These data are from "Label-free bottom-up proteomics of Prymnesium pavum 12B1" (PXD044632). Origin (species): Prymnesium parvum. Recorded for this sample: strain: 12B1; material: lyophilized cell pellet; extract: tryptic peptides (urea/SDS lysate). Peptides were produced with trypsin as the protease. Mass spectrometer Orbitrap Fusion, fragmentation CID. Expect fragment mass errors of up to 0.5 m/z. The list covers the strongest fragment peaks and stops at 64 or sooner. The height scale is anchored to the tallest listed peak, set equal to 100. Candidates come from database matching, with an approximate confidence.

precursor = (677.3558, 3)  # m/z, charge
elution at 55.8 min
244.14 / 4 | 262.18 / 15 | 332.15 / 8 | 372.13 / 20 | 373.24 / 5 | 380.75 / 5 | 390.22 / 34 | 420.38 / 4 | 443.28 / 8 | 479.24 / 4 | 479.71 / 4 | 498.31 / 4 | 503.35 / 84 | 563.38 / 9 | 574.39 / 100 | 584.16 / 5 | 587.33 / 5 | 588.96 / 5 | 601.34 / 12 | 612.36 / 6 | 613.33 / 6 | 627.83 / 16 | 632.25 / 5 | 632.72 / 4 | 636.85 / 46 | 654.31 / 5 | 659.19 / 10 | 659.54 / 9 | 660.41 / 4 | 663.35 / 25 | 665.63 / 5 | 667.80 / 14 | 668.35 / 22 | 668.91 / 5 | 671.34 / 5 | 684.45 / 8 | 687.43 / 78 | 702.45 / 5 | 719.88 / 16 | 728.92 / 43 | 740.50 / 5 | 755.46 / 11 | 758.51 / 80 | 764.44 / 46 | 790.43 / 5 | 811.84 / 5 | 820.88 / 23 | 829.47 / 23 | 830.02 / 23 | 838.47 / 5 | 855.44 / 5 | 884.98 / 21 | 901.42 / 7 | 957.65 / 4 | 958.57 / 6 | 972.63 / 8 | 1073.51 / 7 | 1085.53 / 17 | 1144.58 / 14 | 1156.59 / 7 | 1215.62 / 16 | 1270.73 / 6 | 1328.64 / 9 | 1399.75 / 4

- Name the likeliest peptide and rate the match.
  1. GGEKPPPPPTDQAAIAIQSR (prob. 99%)

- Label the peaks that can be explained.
  y2 +SR 262.18, y3 +Q 390.22, y4 +I 503.35, y5 +A 574.39, y6 +I 687.43, y7 +A 758.51, y8 +A 829.47, y9 +Q 957.65, y11 2+ +TD 587.33, y12 +P 1270.73, y13 2+ +P 684.45, y16 2+ +PPP 830.02, b7 663.35, b7 2+ 332.15, b8 2+ +P 380.75, b11 +PTD 1073.51, b12 2+ +Q 601.34, b13 2+ +A 636.85, b15 2+ +AI 728.92, b16 2+ +A 764.44, y7-H2O 740.50, y11-NH3 1156.59, b13-H2O 2+ 627.83, b15-H2O 2+ 719.88, b16-H2O 2+ 755.46, b4 or y3-H2O 372.13, b17 2+ or y16-H2O 2+ 820.88, b18 2+ or y17-H2O 2+ 884.98

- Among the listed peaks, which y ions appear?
  y2, y3, y4, y5, y6, y7, y8, y9, y11, y12, y13 and y16.

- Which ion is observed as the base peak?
  Ion: y5. m/z: 574.39. Corresponds to the last 5 residues (AIQSR), charge 1+.

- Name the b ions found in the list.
  b7, b8, b11, b12, b13, b15 and b16.